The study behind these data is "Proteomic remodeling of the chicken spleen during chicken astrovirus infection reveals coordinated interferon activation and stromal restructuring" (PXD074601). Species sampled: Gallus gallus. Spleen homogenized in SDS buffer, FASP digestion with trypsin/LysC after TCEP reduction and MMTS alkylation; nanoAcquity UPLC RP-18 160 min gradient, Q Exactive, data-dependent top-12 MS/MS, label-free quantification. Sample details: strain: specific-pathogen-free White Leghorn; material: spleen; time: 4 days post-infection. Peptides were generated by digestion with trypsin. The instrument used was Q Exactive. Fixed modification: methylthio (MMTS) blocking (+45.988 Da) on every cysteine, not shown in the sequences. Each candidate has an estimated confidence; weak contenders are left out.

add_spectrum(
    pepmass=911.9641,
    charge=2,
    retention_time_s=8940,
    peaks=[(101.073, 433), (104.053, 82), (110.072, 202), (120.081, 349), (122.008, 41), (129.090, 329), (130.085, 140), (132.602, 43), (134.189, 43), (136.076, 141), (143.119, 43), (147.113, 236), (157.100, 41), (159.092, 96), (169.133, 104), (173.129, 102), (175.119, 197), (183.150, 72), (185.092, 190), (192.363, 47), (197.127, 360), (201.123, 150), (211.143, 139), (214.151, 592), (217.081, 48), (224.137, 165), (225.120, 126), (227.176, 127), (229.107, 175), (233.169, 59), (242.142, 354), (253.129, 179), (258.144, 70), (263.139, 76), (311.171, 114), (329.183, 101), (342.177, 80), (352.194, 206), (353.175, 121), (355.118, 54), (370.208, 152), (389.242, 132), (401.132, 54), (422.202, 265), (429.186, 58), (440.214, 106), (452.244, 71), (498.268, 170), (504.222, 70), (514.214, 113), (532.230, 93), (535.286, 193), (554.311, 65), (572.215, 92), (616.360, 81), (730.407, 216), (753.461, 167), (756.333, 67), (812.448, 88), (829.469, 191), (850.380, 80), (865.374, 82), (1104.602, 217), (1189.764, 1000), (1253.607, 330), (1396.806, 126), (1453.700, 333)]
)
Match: QIQSLCFQVNNLLEK 0.99
PTMs: only the fixed ones; Monoisotopic mass: 1821.9117 Da; Backbone bonds with an ion: 8 of 14; Order not fixed by the main ion series: Q1-Q3, S4-L5, F7-Q8, N11-L12, L13-E14
Ions assigned: 214.151 [a2]; 120.081 [imm(F)]; 1453.700 [y12]; 1253.607 [y10]; 147.113 [y1]; 1104.602 [y9]; 730.407 [y6]; 352.194 [b3-H2O]; 829.469 [y7]; 224.137 [b2-H2O]; 370.208 [b3]; 130.085 [y1-NH3]; 389.242 [y3]; 225.120 [b2-NH3]; 353.175 [b3-NH3]; 311.171 [internal IQS-H2O]; 440.214 [b4-NH3]; 329.183 [internal IQS]; 812.448 [y7-NH3]; 616.360 [y5]; 342.177 [internal QVN]; 258.144 [y2-H2O]